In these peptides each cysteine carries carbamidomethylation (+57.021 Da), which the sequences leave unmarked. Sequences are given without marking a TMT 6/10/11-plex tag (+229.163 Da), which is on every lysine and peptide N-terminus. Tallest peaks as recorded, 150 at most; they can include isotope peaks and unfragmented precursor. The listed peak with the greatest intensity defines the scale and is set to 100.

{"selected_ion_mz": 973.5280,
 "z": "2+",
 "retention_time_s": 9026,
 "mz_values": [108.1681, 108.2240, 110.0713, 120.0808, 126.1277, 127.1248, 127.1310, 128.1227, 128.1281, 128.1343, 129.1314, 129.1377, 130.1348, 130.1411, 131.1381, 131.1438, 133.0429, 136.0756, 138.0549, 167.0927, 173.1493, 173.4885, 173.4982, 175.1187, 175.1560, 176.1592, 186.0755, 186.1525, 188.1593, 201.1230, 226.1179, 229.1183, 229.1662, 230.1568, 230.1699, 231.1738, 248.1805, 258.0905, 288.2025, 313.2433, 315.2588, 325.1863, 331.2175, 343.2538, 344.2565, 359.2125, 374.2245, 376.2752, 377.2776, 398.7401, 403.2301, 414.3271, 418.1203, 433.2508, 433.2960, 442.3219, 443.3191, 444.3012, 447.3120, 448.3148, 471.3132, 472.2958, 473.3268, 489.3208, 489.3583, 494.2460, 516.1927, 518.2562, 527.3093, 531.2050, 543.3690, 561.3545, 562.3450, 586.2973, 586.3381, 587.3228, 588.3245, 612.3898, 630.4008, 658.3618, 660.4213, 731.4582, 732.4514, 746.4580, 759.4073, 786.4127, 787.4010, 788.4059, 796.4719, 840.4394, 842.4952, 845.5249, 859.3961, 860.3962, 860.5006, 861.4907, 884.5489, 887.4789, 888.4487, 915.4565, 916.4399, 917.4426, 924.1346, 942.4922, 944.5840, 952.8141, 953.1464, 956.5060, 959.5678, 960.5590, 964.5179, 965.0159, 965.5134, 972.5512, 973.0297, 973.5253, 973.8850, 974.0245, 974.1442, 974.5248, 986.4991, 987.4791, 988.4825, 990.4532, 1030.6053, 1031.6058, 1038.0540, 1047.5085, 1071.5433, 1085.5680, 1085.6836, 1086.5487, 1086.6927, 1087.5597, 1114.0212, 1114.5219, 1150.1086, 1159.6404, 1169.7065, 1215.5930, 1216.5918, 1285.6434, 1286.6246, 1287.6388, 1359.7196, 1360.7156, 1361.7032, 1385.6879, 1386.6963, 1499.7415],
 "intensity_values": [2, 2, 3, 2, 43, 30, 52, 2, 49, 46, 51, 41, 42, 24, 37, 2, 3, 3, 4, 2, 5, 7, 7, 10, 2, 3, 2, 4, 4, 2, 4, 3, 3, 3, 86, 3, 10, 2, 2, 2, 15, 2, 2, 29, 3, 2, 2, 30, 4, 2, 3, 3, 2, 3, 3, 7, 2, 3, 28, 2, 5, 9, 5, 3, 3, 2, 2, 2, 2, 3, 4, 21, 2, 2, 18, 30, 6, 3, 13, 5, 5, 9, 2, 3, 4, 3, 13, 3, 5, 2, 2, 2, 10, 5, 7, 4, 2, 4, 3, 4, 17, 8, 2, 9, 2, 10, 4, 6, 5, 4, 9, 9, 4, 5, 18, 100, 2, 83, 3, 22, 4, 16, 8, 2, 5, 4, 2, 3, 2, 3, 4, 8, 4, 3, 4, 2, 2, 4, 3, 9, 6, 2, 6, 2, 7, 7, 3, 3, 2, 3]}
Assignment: LQ[Deamidated]DAEEAVEAVNAK [98%]
Modified residues: deamidation on Q2 | Calculated mass: 1945.0410 Da | Precursor error: +0.2 ppm | Share of listed intensity explained: 76% | Bond coverage: 13 of 13 | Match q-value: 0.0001 | Precursor neutral mass: 1945.041 Da
Peak labels: 973.5253 is precursor^2+ | 230.1699 is intact tag | 974.0245 is precursor^2+ isotope | 127.1310 is reporter | 129.1314 is reporter | 128.1281 is reporter | 128.1343 is reporter | 126.1277 is reporter | 130.1348 is reporter | 129.1377 is reporter | 131.1381 is reporter | 127.1248 is reporter | 587.3228 is b3 | 376.2752 is y1 | 343.2538 is b1 | 447.3120 is y2 | 130.1411 is reporter | 974.5248 is precursor^2+ 2nd isotope | 561.3545 is y3 | 916.4399 is b6 | 987.4791 is b7 | 315.2588 is a1 | 787.4010 is b5 | 731.4582 is y5 | 1215.5930 is b9 | 965.0159 is precursor-H2O^2+ isotope | 964.5179 is precursor-H2O^2+ | 472.2958 is b2 | 1086.5487 is b8 | 988.4825 is b7 isotope | 917.4426 is b6 isotope | 860.5006 is y6 | 1359.7196 is y11 | 1360.7156 is y11 isotope | 1286.6246 is b10 | 1216.5918 is b9 isotope | 588.3245 is b3 isotope | 658.3618 is b4 | 1030.6053 is y8 | 660.4213 is y4 | 959.5678 is y7 | 377.2776 is y1 isotope | 1159.6404 is y9 | 965.5134 is precursor-H2O^2+ 2nd isotope | 1031.6058 is y8 isotope | 759.4073 is a5 | 1385.6879 is b11 | 1499.7415 is b12 | 788.4059 is b5 isotope | 344.2565 is b1 isotope | 231.1738 is intact tag isotope | 444.3012 is a2 | 229.1183 is internal VE | 1087.5597 is b8 isotope | 888.4487 is a6 | 1386.6963 is b11 isotope | 131.1438 is reporter | 128.1227 is reporter | 842.4952 is y6-H2O | 1287.6388 is b10 isotope | 201.1230 is internal VE-CO | 448.3148 is y2 isotope

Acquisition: Sample from Sus scrofa domesticus. The sample: strain: Large White; material: myocardial tissue. Enzyme used for proteolysis: trypsin. Measured on Orbitrap Fusion (HCD).